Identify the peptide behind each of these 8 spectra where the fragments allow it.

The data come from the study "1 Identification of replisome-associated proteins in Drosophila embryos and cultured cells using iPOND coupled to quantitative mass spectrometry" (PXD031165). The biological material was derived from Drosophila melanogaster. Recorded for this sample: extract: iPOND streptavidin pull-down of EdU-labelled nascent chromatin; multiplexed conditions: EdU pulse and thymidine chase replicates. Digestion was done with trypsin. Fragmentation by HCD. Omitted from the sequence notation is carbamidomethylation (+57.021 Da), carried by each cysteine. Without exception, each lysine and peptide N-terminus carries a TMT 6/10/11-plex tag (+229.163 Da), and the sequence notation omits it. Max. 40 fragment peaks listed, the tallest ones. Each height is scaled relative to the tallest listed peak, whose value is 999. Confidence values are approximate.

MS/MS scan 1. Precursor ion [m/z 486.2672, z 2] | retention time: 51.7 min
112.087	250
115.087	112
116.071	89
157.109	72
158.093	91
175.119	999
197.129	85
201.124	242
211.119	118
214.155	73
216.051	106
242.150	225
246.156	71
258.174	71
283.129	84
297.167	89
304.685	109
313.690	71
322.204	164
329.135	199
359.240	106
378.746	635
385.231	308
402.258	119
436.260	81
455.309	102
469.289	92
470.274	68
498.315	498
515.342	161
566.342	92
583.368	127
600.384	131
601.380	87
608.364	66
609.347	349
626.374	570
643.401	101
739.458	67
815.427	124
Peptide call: no peptide assigned

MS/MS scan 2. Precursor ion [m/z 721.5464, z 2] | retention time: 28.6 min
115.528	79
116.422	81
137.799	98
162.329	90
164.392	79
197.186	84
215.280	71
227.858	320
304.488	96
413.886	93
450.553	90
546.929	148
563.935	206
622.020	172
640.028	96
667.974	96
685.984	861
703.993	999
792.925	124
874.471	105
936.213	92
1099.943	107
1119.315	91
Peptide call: unknown

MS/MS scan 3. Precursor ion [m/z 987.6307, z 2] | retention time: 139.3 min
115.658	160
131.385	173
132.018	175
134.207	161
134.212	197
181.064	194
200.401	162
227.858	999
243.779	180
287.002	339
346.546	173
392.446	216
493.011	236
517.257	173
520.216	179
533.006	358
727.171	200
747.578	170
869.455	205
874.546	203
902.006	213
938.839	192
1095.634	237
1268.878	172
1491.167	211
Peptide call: not identified

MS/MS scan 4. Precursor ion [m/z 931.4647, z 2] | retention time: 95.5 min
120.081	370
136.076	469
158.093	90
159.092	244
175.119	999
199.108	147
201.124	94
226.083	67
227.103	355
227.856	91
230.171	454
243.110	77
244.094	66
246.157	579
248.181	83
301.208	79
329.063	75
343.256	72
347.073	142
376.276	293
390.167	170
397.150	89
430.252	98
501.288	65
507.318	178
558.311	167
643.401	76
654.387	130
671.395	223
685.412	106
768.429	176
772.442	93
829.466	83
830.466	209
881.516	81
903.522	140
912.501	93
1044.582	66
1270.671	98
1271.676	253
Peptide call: none found

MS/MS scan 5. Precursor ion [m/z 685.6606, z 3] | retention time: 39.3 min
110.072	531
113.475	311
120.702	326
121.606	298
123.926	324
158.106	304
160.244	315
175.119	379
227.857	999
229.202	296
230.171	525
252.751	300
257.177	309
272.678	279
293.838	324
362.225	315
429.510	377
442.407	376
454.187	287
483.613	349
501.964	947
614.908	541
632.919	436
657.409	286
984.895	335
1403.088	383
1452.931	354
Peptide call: unidentified

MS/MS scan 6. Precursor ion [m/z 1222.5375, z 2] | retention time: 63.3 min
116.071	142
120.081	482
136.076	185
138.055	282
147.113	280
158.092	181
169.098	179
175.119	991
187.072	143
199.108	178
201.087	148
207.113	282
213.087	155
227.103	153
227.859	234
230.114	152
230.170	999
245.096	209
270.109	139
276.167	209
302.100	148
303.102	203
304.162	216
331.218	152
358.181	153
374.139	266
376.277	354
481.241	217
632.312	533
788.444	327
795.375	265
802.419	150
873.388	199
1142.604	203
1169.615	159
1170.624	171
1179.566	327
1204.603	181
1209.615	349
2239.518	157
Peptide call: no reliable match

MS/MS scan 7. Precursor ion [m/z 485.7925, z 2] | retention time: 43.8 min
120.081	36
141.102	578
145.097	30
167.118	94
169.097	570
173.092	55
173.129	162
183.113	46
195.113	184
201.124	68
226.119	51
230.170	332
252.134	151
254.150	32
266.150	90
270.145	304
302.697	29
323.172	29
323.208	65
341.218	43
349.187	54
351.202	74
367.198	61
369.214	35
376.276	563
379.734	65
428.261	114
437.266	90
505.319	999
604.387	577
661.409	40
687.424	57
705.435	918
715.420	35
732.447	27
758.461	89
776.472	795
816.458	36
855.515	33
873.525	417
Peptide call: unknown

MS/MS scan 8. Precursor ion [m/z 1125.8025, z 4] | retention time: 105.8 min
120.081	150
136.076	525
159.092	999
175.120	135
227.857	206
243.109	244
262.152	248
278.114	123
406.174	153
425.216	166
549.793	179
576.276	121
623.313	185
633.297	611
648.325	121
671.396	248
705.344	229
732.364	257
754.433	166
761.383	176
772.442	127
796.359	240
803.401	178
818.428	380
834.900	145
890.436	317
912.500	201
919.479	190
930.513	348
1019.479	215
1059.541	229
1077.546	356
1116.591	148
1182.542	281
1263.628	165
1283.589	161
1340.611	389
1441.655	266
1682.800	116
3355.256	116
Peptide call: not identified